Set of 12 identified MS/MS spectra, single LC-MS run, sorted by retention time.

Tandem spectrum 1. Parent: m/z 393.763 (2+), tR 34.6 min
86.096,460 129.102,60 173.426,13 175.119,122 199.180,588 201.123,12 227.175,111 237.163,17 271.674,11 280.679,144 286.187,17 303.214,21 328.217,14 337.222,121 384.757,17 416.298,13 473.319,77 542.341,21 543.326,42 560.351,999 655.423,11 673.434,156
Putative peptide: IISGIKR, firm
Chemical formula: C35H67N11O9
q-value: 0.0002
Assignments: Imm-L/I at 86.096; y1 at 175.119; a2 at 199.180; int(IS) at 201.123; b2 at 227.175; y4++ at 237.163; y5-H2O++ at 271.674; y5++ at 280.679; y2-NH3 at 286.187; y2 at 303.214; y6-H2O++ at 328.217; y6++ at 337.222; parent-H2O++ at 384.757; y3 at 416.298; y4 at 473.319; y5-H2O at 542.341; y5-NH3 at 543.326; y5 at 560.351; y6-H2O at 655.423; y6 at 673.434

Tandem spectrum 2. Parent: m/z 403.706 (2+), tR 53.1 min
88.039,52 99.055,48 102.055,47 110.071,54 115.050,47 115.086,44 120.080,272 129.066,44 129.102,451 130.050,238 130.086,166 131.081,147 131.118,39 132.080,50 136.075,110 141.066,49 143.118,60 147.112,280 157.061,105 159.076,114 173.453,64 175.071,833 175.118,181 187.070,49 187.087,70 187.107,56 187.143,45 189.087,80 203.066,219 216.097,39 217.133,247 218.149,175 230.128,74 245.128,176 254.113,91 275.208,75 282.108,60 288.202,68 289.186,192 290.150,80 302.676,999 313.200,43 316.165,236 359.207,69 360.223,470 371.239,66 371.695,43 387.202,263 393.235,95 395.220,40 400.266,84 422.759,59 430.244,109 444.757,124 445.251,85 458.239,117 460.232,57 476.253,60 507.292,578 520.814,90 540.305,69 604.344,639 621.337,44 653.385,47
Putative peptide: DSPFAAAK, firm
Chemical formula: C36H55N9O12
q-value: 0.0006
Assignments: a1 at 88.039; Imm-F at 120.080; y1-H2O at 129.102; y1-NH3 at 130.086; y1 at 147.112; a2 at 175.071; b2 at 203.066; int(PF-CO) at 217.133; y2 at 218.149; int(PF) at 245.128; b3-H2O at 282.108; y3 at 289.186; int(FAA) at 290.150; y6++ at 302.676; int(PFA) at 316.165; y4 at 360.223; int(PFAA) at 387.202; int(PFAAA) at 458.239; y5 at 507.292; y6 at 604.344

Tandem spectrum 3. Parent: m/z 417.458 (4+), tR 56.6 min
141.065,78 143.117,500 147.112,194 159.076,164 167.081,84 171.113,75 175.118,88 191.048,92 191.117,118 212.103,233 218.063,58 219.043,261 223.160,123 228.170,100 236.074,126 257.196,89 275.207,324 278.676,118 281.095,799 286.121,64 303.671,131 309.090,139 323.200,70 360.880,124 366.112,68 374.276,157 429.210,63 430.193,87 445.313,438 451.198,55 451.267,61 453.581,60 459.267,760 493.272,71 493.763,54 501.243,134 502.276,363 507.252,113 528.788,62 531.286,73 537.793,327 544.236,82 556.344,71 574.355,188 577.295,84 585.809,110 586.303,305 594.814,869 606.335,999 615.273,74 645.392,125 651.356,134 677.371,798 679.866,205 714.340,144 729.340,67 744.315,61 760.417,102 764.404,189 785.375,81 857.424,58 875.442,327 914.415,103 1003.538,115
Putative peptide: FC[+58.0055]GINAKDDAEAVKK, good
Assignments: int(GI-CO) at 143.117; y1 at 147.112; int(GI) at 171.113; int(C[+58.0055]G-CO) at 191.048; int(C[+58.0055]G) at 219.043; y4++ at 223.160; int(VK) at 228.170; y2-H2O at 257.196; y2 at 275.207; y5-H2O++ at 278.676; a2 at 281.095; b2 at 309.090; y6++ at 323.200; b3 at 366.112; y3 at 374.276; int(NAKD) at 429.210; int(AKDD) at 430.193; y4 at 445.313; y13+++ at 453.581; y9-H2O++ at 493.272; y9-NH3++ at 493.763; y9++ at 502.276; y14+++ at 507.252; y10-H2O++ at 528.788; y10++ at 537.793; y5-H2O at 556.344; y5 at 574.355; y11-H2O++ at 585.809; y11-NH3++ at 586.303; y11++ at 594.814; y6 at 645.392; y12++ at 651.356; y13++ at 679.866; y7 at 760.417; y8 at 875.442; y9 at 1003.538
Probably mixed in: ASAFGNIR [z=2] - b2 at 159.076; y1 at 175.118; y4 at 459.267; y5 at 606.335; y6 at 677.371; y7 at 764.404

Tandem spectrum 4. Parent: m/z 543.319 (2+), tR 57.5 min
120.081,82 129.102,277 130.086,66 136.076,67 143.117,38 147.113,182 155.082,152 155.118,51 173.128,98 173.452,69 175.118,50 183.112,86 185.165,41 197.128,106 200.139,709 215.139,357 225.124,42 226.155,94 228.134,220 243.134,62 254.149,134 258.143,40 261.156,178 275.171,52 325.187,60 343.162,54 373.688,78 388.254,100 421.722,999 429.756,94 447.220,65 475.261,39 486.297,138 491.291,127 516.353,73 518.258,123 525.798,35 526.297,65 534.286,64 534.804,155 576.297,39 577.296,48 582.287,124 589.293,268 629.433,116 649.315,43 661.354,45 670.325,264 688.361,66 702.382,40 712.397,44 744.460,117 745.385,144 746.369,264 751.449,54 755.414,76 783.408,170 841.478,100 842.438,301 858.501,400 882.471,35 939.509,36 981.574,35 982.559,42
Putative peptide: NLNDLKLQK, firm
Chemical formula: C47H84N14O15
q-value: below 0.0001
Assignments: y1-H2O at 129.102; y1-NH3 at 130.086; y1 at 147.113; a2 at 200.139; b2 at 228.134; y2-NH3 at 258.143; y2 at 275.171; int(LND) at 343.162; y3 at 388.254; y7++ at 429.756; y8++ at 486.297; y4 at 516.353; parent-NH3++ at 534.804; y5 at 629.433; y6 at 744.460; y7-NH3 at 841.478; y7 at 858.501
Probably mixed in: ELPGVAAADNK [z=2] - b2 at 243.134; y2 at 261.156; y4 at 447.220; y5 at 518.258; y6 at 589.293; y7 at 688.361; y8 at 745.385; y9 at 842.438

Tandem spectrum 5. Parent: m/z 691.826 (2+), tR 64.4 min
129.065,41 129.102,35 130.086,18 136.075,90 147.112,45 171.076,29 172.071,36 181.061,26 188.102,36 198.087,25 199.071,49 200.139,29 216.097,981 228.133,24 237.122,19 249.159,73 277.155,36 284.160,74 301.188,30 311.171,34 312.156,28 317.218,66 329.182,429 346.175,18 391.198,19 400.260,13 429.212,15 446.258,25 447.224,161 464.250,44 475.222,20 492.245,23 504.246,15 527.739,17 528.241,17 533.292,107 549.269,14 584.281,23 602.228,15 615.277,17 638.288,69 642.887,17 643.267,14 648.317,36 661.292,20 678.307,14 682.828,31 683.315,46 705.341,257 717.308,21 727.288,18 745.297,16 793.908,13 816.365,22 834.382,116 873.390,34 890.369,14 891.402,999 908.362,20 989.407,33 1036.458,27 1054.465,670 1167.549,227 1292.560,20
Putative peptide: TNLYAEGDSDGIK, good
Chemical formula: C58H91N15O24
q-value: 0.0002
Assignments: y1-H2O at 129.102; y1-NH3 at 130.086; Imm-Y at 136.075; y1 at 147.112; a2 at 188.102; b2-H2O at 198.087; b2-NH3 at 199.071; int(NL-CO) at 200.139; b2 at 216.097; int(NL) at 228.133; int(LY-CO) at 249.159; int(LY) at 277.155; a3 at 301.188; b3-H2O at 311.171; b3-NH3 at 312.156; y3 at 317.218; b3 at 329.182; int(NLY) at 391.198; a4 at 464.250; b4-NH3 at 475.222; b4 at 492.245; y10++ at 527.739; y10++ isotope at 528.241; y11++ at 584.281; parent-NH3++ at 683.315; y9-H2O at 873.390; y9 at 891.402; y10-H2O at 1036.458; y10 at 1054.465; y11 at 1167.549

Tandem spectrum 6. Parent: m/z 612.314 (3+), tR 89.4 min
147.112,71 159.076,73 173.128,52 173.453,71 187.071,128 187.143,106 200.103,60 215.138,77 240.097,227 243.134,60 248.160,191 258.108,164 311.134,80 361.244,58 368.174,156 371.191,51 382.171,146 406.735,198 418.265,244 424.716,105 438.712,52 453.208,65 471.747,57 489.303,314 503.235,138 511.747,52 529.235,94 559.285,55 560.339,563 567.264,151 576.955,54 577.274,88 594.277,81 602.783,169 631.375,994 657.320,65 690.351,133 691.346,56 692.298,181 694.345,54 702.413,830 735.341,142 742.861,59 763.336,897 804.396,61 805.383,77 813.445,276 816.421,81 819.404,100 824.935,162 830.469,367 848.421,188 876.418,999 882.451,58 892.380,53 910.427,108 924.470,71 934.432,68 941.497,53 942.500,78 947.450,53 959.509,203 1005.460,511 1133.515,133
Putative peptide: ADADRYAIEQAAAAGLTK, firm
Chemical formula: C78H127N23O28
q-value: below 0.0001
Assignments: y1 at 147.112; a2 at 159.076; b2 at 187.071; int(LT-CO) at 187.143; int(QA) at 200.103; int(LT) at 215.138; b3-H2O at 240.097; int(IE) at 243.134; y2 at 248.160; b3 at 258.108; y3 at 361.244; int(IEQ) at 371.191; b7++ at 382.171; y9-H2O++ at 406.735; y4 at 418.265; b8++ at 438.712; y10-NH3++ at 471.747; y5 at 489.303; b9++ at 503.235; b5 at 529.235; y6 at 560.339; b10++ at 567.264; b11++ at 602.783; y7 at 631.375; b6 at 692.298; y8 at 702.413; a7 at 735.341; b7 at 763.336; y9-NH3 at 813.445; y16-NH3++ at 816.421; y16++ at 824.935; y9 at 830.469; a8 at 848.421; b8 at 876.418; y17++ at 882.451; y10-H2O at 941.497; y10 at 959.509; b9 at 1005.460; b10 at 1133.515

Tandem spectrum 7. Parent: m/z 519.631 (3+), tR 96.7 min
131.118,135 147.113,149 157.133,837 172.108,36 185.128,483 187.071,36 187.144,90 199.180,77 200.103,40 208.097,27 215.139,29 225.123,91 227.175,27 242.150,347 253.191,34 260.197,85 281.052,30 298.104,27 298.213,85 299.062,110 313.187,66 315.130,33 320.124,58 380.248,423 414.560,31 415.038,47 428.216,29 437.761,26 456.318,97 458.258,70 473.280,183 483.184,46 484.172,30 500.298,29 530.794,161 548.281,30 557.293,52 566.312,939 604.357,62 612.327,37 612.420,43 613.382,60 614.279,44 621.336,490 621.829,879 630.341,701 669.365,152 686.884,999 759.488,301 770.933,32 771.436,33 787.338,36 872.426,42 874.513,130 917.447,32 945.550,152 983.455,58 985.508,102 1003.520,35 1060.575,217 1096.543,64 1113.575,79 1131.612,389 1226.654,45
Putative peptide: ALLQADADFRPVLK, firm
Chemical formula: C71H117N19O20
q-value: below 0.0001
Assignments: y1 at 147.113; a2 at 157.133; int(QA-CO) at 172.108; b2 at 185.128; int(AD) at 187.071; int(LL-CO) at 199.180; int(QA) at 200.103; int(LL) at 227.175; int(LQ) at 242.150; y2 at 260.197; b3 at 298.213; int(LQA) at 313.187; int(QAD) at 315.130; y6++ at 380.248; int(LQAD) at 428.216; y7++ at 437.761; y4 at 456.318; y12+++ at 458.258; y8++ at 473.280; int(FRPV) at 500.298; y9++ at 530.794; y10++ at 566.312; y5 at 612.420; y11-H2O++ at 621.336; y11-NH3++ at 621.829; y11++ at 630.341; y12++ at 686.884; y6 at 759.488; y7 at 874.513; y8 at 945.550; y9 at 1060.575; y10 at 1131.612

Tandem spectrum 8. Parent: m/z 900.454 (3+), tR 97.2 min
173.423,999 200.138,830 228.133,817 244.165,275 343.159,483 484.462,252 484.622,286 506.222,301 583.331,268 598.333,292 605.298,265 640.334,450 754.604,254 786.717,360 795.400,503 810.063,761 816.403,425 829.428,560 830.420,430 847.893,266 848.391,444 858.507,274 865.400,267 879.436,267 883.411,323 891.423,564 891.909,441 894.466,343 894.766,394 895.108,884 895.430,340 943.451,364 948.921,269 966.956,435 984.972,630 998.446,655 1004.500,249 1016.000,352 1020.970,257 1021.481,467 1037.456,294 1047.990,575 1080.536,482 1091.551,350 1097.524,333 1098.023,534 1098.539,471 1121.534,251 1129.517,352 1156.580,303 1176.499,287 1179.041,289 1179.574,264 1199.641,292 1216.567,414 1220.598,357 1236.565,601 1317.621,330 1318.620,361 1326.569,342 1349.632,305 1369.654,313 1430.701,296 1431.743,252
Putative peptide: GLGAGARPDVGEKAAEESSEEISQALK, good
Chemical formula: C112H187N33O44
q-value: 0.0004
Assignments: a3 at 200.138; b3 at 228.133; b7 at 583.331; b14++ at 640.334; b9 at 795.400; b19-NH3++ at 883.411; b10 at 894.466; parent-NH3+++ at 894.766; parent-NH3+++ isotope at 895.108; y9 at 1004.500; b21++ at 1020.970; b21++ isotope at 1021.481; b12 at 1080.536; y10 at 1091.551; y11 at 1220.598; y12 at 1349.632

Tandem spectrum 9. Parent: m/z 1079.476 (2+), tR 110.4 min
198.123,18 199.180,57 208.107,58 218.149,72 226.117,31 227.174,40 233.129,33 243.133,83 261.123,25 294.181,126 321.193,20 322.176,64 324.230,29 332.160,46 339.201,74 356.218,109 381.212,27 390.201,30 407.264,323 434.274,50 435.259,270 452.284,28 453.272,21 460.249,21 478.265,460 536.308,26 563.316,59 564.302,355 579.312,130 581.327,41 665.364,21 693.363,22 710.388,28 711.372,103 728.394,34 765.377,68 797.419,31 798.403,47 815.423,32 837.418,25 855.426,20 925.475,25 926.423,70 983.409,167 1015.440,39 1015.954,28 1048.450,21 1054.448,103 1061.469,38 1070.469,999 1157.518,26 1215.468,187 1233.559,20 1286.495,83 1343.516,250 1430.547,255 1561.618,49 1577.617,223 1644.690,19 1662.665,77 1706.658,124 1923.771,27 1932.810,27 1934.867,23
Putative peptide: QPLLEFSGAC[+58.0055]AGC[+58.0055]GETPYAK, good
Assignments: a2 at 198.123; int(LL-CO) at 199.180; b2-H2O at 208.107; y2 at 218.149; b2 at 226.117; int(LL) at 227.174; int(PY-CO) at 233.129; int(LE) at 243.133; int(PY) at 261.123; b3-H2O at 321.193; b3-NH3 at 322.176; int(PYA) at 332.160; b3 at 339.201; int(LLE) at 356.218; y3 at 381.212; int(LEF) at 390.201; b4-H2O at 434.274; b4-NH3 at 435.259; b4 at 452.284; y4 at 478.265; b5-H2O at 563.316; b5-NH3 at 564.302; y5 at 579.312; b5 at 581.327; b6-H2O at 710.388; b6-NH3 at 711.372; b6 at 728.394; y7 at 765.377; b7-H2O at 797.419; b7-NH3 at 798.403; b7 at 815.423; b8-NH3 at 855.426; b9-H2O at 925.475; y9 at 983.409; y19++ at 1015.440; y10 at 1054.448; parent-H2O++ at 1070.469; b11-H2O at 1157.518; y11 at 1215.468; y12 at 1286.495; y13 at 1343.516; y14 at 1430.547; b15-H2O at 1561.618; y15 at 1577.617; b16-H2O at 1662.665; y16 at 1706.658; b18-NH3 at 1923.771; y18 at 1932.810

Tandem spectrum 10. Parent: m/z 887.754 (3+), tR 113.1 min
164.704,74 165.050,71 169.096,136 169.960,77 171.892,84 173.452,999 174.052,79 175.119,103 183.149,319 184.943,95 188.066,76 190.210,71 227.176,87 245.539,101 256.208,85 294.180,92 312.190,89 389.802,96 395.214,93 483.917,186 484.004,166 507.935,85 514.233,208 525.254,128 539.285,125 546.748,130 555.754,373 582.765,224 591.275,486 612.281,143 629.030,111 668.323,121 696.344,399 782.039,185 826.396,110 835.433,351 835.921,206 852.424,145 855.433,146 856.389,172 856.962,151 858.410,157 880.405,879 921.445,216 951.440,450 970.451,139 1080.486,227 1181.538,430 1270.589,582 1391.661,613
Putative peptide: HILC[+58.0055]SPFNGTAAPITEAPDEAFSSK, good
Assignments: int(AP) at 169.096; int(IL) at 227.176; int(PIT-H2O) at 294.180; int(PIT) at 312.190; b9++ at 514.233; b4 at 525.254; y5 at 539.285; b10-H2O++ at 555.754; y11-NH3++ at 582.765; y11++ at 591.275; b5 at 612.281; y6 at 668.323; y13++ at 696.344; b7 at 856.389; y8 at 880.405; y9 at 951.440; b8 at 970.451; y10 at 1080.486; y11 at 1181.538; b12 at 1270.589; y13 at 1391.661

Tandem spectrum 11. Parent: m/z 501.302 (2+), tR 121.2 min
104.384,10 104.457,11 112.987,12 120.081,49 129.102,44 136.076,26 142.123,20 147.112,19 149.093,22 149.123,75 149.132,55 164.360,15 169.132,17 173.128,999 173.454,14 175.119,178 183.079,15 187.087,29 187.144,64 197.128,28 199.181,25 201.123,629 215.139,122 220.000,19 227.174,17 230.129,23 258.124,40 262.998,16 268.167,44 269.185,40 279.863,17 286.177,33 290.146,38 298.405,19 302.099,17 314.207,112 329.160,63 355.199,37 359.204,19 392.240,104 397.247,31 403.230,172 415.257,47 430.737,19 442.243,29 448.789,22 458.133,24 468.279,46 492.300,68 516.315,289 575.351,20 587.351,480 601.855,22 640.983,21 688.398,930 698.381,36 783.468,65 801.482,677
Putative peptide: SLLTALIDR, firm
Chemical formula: C44H80N12O14
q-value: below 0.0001
Assignments: a2 at 173.128; y1 at 175.119; int(LT-CO) at 187.144; int(LT-H2O) at 197.128; int(LL-CO) at 199.181; b2 at 201.123; int(LT) at 215.139; int(LL) at 227.174; int(LTA-H2O) at 268.167; int(LTA) at 286.177; y2 at 290.146; b3 at 314.207; y7-H2O++ at 392.240; b4-H2O at 397.247; y3 at 403.230; b4 at 415.257; b5-H2O at 468.279; parent-H2O++ at 492.300; y4 at 516.315; y5 at 587.351; y6 at 688.398; y7-H2O at 783.468; y7 at 801.482

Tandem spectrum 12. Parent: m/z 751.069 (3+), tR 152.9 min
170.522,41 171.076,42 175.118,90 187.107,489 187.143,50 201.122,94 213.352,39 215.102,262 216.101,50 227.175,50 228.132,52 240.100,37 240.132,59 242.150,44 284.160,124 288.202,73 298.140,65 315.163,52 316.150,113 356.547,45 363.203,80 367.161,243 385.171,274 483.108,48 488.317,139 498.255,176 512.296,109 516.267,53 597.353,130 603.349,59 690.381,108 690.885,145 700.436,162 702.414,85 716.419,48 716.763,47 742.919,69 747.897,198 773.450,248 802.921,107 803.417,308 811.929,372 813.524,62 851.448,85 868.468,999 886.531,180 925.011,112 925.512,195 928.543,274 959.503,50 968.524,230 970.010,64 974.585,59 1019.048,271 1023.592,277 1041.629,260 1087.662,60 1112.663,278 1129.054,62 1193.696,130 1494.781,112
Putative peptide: DVTSILQDADGLHLAVDSLIR, firm
Chemical formula: C97H163N27O34
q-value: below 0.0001
Assignments: y1 at 175.118; a2 at 187.107; int(VT) at 201.122; b2 at 215.102; int(IL) at 227.175; int(LQ) at 242.150; y2 at 288.202; b3-H2O at 298.140; b3 at 316.150; b4-H2O at 385.171; y4 at 488.317; b5-H2O at 498.255; y9++ at 512.296; b5 at 516.267; y11++ at 597.353; y5 at 603.349; y13++ at 690.381; y13++ isotope at 690.885; y6 at 702.414; y14++ at 747.897; y7 at 773.450; y15-H2O++ at 802.921; y15-NH3++ at 803.417; y15++ at 811.929; y16++ at 868.468; y8 at 886.531; y17++ at 925.011; y17++ isotope at 925.512; y18++ at 968.524; y19++ at 1019.048; y9 at 1023.592; y11 at 1193.696; y14 at 1494.781

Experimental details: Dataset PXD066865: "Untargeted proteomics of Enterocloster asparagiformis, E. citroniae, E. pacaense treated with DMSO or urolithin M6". Sample details: material: cell lysate; treatment: vehicle (DMSO); time: 4 h. Digest: trypsin. Instrument = Orbitrap Fusion.